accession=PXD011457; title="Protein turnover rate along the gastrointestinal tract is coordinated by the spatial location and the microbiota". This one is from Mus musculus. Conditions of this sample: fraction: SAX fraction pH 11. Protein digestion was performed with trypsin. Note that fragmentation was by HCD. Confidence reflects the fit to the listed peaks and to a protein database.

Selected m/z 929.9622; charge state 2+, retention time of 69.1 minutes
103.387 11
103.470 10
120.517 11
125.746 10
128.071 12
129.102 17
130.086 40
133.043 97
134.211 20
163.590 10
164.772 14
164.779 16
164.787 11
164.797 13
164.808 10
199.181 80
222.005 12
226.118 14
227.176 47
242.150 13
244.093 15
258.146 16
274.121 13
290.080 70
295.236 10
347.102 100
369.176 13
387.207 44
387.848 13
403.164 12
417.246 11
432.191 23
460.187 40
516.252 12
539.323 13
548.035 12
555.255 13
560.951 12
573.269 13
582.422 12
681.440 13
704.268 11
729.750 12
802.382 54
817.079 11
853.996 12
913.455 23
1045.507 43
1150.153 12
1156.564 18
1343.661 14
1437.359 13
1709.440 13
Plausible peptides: {"LLC(cam)EGLQDPQC(cam)RLEK": 0.90}
Mods: carbamidomethylation on C3 and carbamidomethylation on C11; Theoretical neutral mass: 1857.9077 Da; Cleavages seen: 5 of 14; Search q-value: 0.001; Protein: Ribonuclease inhibitor (Rnh1, Q91VI7); Organism: Mus musculus; Observed mass: 1857.910 Da
Interpreted peaks:
103.387 11 unknown
103.470 10 unknown
120.517 11 unknown
125.746 10 unknown
128.071 12 unknown
129.102 17 y1-H2O
130.086 40 y1-NH3
133.043 97 C(cam) immonium
134.211 20 unknown
163.590 10 unknown
164.772 14 unknown
164.779 16 unknown
164.787 11 unknown
164.797 13 unknown
164.808 10 unknown
199.181 80 a2
222.005 12 unknown
226.118 14 unknown
227.176 47 b2
242.150 13 unknown
244.093 15 unknown
258.146 16 y2-H2O
274.121 13 unknown
290.080 70 unknown
295.236 10 unknown
347.102 100 internal C(cam)EG
369.176 13 unknown
387.207 44 b3
387.848 13 unknown
403.164 12 internal LC(cam)E
417.246 11 unknown
432.191 23 unknown
460.187 40 internal LC(cam)EG
516.252 12 b4
539.323 13 unknown
548.035 12 unknown
555.255 13 b5-H2O
560.951 12 unknown
573.269 13 b5
582.422 12 unknown
681.440 13 unknown
704.268 11 unknown
729.750 12 unknown
802.382 54 unknown
817.079 11 unknown
853.996 12 unknown
913.455 23 y7-NH3
1045.507 43 y8
1150.153 12 unknown
1156.564 18 unknown
1343.661 14 y11
1437.359 13 unknown
1709.440 13 unknown